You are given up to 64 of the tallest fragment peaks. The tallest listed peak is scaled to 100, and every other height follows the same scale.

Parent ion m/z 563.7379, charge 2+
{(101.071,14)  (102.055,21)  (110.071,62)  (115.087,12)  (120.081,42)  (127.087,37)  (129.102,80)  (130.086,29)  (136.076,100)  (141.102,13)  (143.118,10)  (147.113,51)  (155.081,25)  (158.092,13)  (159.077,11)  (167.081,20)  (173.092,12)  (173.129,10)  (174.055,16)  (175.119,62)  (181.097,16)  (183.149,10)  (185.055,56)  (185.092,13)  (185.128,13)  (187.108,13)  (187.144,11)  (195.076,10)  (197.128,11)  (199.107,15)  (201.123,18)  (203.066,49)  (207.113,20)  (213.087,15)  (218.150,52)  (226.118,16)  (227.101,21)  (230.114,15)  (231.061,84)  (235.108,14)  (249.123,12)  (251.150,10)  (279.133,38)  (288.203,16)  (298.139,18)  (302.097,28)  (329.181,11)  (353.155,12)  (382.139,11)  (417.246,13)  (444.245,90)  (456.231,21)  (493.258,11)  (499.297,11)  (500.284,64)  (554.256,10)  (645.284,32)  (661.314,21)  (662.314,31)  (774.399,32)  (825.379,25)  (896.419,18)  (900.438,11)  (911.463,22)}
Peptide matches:
- DDAYW[Dioxidation]PEAK (fairly high)
Modifications: dioxidation on W5 | Precursor mass error: -0.2 ppm | Backbone bonds with an ion: 6 of 8 | Protein match: Scaffold attachment factor B1 (SAFB, Q15424) | Residues: 720-728 | Neutral mass: 1125.461 Da | Stretches of unproven order: P6-E7
Interpreted peaks: y1 +K 147.113; y2 +A 218.150; y4 +PE 444.245; y5 +W[Dioxidation] 662.314; y6 +Y 825.379; y7 +A 896.419; b2 +DD 231.061; b3 +A 302.097; y1-H2O 129.102; y1-NH3 130.086; y2-NH3 201.123; y3-H2O 329.181; y5-NH3 645.284; a2 203.066; internal-PEA 298.139; Imm-E 102.055; Imm-Y 136.076

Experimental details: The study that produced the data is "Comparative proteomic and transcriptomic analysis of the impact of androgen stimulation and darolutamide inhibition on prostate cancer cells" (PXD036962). Sampled organism(s): Homo sapiens. Experimental condition: strain: VCaP; material: prostate cancer cell line. Proteins were subjected to digestion with trypsin. Peptides were fragmented with HCD and the spectra were recorded on Q Exactive Plus.